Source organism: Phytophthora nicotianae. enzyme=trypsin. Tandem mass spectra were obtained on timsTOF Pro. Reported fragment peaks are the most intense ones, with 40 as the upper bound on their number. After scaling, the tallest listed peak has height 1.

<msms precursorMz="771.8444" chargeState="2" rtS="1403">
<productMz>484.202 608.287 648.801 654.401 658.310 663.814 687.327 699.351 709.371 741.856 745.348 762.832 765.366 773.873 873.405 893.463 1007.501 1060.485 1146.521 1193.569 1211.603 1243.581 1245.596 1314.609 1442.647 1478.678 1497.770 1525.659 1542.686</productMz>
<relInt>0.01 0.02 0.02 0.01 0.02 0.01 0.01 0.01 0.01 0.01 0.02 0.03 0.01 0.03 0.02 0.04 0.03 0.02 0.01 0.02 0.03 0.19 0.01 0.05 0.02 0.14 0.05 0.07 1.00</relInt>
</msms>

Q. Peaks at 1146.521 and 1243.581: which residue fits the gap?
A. The match is proline (P): gap 97.060, residue mass 97.053.

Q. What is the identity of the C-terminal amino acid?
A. Lysine, symbol K.

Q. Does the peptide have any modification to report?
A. Yes. Modification(s): acetylation on the N-terminus and oxidation on M9.

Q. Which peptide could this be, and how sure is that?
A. [+42.0106]-GEAPSWQHM[+15.9949]WGAK (0.99)

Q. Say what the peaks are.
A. 484.202 is b5; 608.287 is y5; 648.801 is y11-H2O^2+; 745.348 is y6; 762.832 is p-H2O^2+; 873.405 is y7; 1146.521 is y9; 1243.581 is y10; 1314.609 is y11; 1542.686 is p

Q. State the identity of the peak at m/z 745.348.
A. m/z 745.348 is identified as y6, representing the last 6 residues (HMWGAK), charge 1+.

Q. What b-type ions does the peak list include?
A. b5.

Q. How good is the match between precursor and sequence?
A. Calc. m/z 771.8434, error +1.4 ppm.